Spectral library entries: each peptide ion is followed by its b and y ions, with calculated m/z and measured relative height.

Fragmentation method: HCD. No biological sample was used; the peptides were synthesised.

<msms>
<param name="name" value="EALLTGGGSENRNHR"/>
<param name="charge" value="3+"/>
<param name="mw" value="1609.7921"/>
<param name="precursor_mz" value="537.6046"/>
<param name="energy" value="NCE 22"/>
<mz_array>175.119 201.087 312.178 314.171 348.686 413.207 456.723 485.234 513.745 528.303 542.256 585.324 592.779 649.321 650.318 705.863 718.847 741.382</mz_array>
<intensity_array>1 9 1 9 1 1 1 1 7 1 68 1 100 32 4 14 1 1</intensity_array>
<ann>"y1" "b2" "y2" "b3" "y5++" "y6++" "y7++" "y8++" "y9++" "b5" "y10++" "b6" "y11++" "y12++" "b13++" "y13++" "b14++" "y14++"</ann>
</msms>

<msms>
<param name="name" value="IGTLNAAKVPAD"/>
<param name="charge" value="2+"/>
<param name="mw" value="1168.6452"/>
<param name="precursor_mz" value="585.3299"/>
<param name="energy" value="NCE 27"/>
<mz_array>134.045 171.113 205.082 272.160 302.135 385.245 393.211 401.203 434.766 449.753 483.293 499.287 500.277 518.811 528.788 529.298 570.325 600.335 641.362 671.372 769.457 785.415 868.525 898.499 1036.615 1056.568</mz_array>
<intensity_array>4 7 2 21 100 4 3 9 1 4 5 4 3 7 4 10 4 27 3 19 7 31 46 6 1 6</intensity_array>
<ann>"y1" "b2" "y2" "b3" "y3" "b4" "y8++" "y4" "b9++" "y9++" "b10++" "b5" "y10++" "b11++" "y11++" "y5" "b6" "y6" "b7" "y7" "b8" "y8" "b9" "y9" "b11" "y11"</ann>
</msms>

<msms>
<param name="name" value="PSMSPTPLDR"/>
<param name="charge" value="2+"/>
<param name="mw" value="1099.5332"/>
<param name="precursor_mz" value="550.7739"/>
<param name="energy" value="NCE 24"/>
<mz_array>175.119 185.092 290.146 316.133 349.695 393.211 403.165 458.731 500.217 500.283 601.265 601.330 698.383 785.415 916.456 926.429 1003.488</mz_array>
<intensity_array>8 36 1 17 6 3 40 3 1 12 3 2 100 55 50 4 37</intensity_array>
<ann>"y1" "b2" "y2" "b3" "y6++" "y7++" "b4" "y8++" "b5" "y4" "b6" "y5" "y6" "y7" "y8" "b9" "y9"</ann>
</msms>

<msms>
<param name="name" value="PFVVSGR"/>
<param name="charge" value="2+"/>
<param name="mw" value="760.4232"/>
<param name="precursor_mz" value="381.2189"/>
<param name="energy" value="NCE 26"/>
<mz_array>175.119 232.140 245.128 319.172 332.692 344.197 418.241 443.265 517.309 530.297 664.378</mz_array>
<intensity_array>4 2 47 13 1 13 46 2 100 1 56</intensity_array>
<ann>"y1" "y2" "b2" "y3" "y6++" "b3" "y4" "b4" "y5" "b5" "y6"</ann>
</msms>

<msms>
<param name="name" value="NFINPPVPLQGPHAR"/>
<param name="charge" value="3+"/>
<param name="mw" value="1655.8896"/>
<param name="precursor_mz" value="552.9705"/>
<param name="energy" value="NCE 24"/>
<mz_array>175.119 246.156 262.119 269.148 333.178 375.203 438.246 480.268 487.780 489.246 536.307 537.289 584.833 586.298 641.854 665.348 698.396 778.432 782.420 875.485 974.553 1071.606 1168.659</mz_array>
<intensity_array>1 1 22 1 1 19 9 1 1 6 9 3 100 1 23 2 6 1 1 13 1 5 1</intensity_array>
<ann>"y1" "y2" "b2" "y5++" "y6++" "b3" "y8++" "y4" "y9++" "b4" "y10++" "y5" "y11++" "b5" "y12++" "y6" "y13++" "y7" "b7" "y8" "y9" "y10" "y11"</ann>
</msms>

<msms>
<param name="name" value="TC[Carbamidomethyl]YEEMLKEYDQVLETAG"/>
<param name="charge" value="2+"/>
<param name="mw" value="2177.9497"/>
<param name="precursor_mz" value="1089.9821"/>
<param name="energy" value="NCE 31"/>
<mz_array>147.076 248.124 262.086 377.167 425.149 490.251 554.192 674.283 683.234 731.797 795.826 814.275 845.360 901.902 927.359 1055.454 1184.496 1252.606 1347.560 1462.587 1590.645 1689.714</mz_array>
<intensity_array>29 48 99 15 30 18 34 11 39 38 100 43 68 12 63 10 35 11 22 28 13 11</intensity_array>
<ann>"y2" "y3" "b2" "y4" "b3" "y5" "b4" "b10++" "b5" "b11++" "b12++" "b6" "b13++" "b14++" "b7" "b8" "b9" "y11" "b10" "b11" "b12" "b13"</ann>
</msms>

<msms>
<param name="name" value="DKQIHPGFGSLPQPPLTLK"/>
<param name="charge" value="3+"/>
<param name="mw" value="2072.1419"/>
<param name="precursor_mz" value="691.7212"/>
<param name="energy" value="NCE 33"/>
<mz_array>147.113 244.129 260.197 334.721 361.245 447.276 571.381 622.331 668.434 726.417 893.545 923.473 980.495 1067.527 1180.611</mz_array>
<intensity_array>25 4 8 5 5 15 7 29 100 7 37 9 7 12 18</intensity_array>
<ann>"y1" "b2" "y2" "y6++" "y3" "y8++" "y5" "b5" "y6" "y14++" "y8" "b8" "b9" "b10" "b11"</ann>
</msms>

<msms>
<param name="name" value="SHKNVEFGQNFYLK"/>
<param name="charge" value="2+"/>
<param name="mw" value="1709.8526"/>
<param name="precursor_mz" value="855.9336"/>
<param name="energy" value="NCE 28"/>
<mz_array>147.113 225.098 260.197 353.193 423.260 467.236 566.305 743.888 812.418 812.430 842.416 869.452 1016.520 1145.563 1358.674 1486.769</mz_array>
<intensity_array>24 100 22 34 15 29 23 62 15 15 18 33 38 41 57 31</intensity_array>
<ann>"y1" "b2" "y2" "b3" "y3" "b4" "b5" "y12++" "y13++" "y6" "b7" "y7" "y8" "y9" "y11" "y12"</ann>
</msms>